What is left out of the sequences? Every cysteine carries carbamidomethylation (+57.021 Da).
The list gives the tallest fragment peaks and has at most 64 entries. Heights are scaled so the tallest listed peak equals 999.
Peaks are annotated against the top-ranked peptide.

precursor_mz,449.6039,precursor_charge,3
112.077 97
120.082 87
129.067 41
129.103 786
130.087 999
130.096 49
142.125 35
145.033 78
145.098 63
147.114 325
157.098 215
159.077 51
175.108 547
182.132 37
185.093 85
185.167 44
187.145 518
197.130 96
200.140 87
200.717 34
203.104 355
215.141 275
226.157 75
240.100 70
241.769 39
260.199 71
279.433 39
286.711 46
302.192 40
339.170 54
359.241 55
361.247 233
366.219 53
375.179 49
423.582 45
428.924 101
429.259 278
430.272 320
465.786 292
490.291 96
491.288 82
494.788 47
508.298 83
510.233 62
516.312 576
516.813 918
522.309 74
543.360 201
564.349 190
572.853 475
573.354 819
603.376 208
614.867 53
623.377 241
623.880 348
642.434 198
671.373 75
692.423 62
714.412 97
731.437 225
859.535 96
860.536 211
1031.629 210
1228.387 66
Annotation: y(1)-H2O = 129.10 | y(1)-NH3 = 130.09 | y(1) = 147.11 | a(2) = 175.11 | b(2)-H2O = 185.09 | TI-CO internal = 187.15 | TI-H2O internal = 197.13 | AK internal = 200.14 | b(2) = 203.10 | TI internal = 215.14 | y(2) = 260.20 | y(5)(2+) = 302.19 | y(3) = 361.25 | y(6)(2+) = 366.22 | b(8)(2+) = 429.26 | y(7)(2+) = 430.27 | y(8)(2+) = 465.79 | y(4) = 490.29 | y(9)(2+) = 516.31 | y(10)-NH3(2+) = 564.35 | y(10)(2+) = 572.85 | y(5) = 603.38 | y(11)-NH3(2+) = 614.87 | y(11)(2+) = 623.38 | y(11)(2+) iso1 = 623.88 | y(6)-NH3 = 714.41 | y(6) = 731.44 | y(7) = 859.54 | y(9) = 1031.63
Possible sequences:
1) TTITAKQLETLK	0.99
Calculated mass: 1345.7817 Da; Intensity explained: 66%; Cleavages seen: 11 of 11

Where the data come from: Sample origin: Homo sapiens. Digestion enzyme: trypsin. Fragmentation | HCD.